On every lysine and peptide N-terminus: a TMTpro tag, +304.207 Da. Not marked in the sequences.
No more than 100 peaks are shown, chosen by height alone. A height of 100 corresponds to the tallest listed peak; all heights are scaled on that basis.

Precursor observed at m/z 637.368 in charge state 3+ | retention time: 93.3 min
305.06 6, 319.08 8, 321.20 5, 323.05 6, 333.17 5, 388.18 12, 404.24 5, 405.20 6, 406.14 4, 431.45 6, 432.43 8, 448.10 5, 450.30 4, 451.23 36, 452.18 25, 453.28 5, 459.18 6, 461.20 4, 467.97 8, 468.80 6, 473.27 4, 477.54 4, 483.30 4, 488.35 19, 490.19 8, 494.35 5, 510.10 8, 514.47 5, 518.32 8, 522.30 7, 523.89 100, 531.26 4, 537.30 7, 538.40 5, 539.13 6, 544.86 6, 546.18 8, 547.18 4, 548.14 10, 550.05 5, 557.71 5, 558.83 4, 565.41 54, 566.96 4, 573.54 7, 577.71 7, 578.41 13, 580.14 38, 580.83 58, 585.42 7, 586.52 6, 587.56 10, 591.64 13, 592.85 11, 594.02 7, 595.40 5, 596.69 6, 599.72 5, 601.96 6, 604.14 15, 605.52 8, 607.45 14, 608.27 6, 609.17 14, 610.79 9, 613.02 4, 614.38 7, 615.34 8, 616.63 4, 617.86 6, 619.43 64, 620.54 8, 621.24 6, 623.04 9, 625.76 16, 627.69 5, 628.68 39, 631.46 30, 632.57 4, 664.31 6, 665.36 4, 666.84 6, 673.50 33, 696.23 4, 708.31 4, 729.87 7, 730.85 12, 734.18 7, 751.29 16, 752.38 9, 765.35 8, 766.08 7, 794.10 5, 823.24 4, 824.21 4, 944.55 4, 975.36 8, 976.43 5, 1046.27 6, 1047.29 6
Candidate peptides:
1. FPDTPLALDANK	near certain
Modifications: only the fixed ones | Chemical formula: C75[13C]14H142N16[15N]4O25 | Monoisotopic mass: 1909.0806 Da | From protein: Interleukin enhancer-binding factor 3 (ILF3, Q12906) | Position in protein: 589-600 | Precursor neutral mass: 1909.082 Da | Cleavage: one end was not made by the enzyme
Interpreted peaks: 523.89 (b7^2+) | 580.83 (b8^2+) | 565.41 (y2) | 628.68 (b9-18^2+) | 451.23 (y1) | 673.50 (b10^2+) | 631.46 (parent-18^3+) | 488.35 (b6^2+) | 751.29 (y4) | 730.85 (b11^2+) | 752.38 (y4 M+1) | 765.35 (b4)

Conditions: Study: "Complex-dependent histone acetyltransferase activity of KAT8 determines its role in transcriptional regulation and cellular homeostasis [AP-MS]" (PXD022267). This one is from Homo sapiens. Experimental condition: strain: THP-1; material: cells, anti-FLAG immunoprecipitate; treatment: anti-FLAG pull-down; mixed bait: parental, FLAG-KANSL2, FLAG-KANSL3, FLAG-KAT8. The protease used was trypsin. How were the spectra acquired? On Orbitrap Fusion Lumos, using CID. Expect fragment mass errors of up to 0.5 m/z.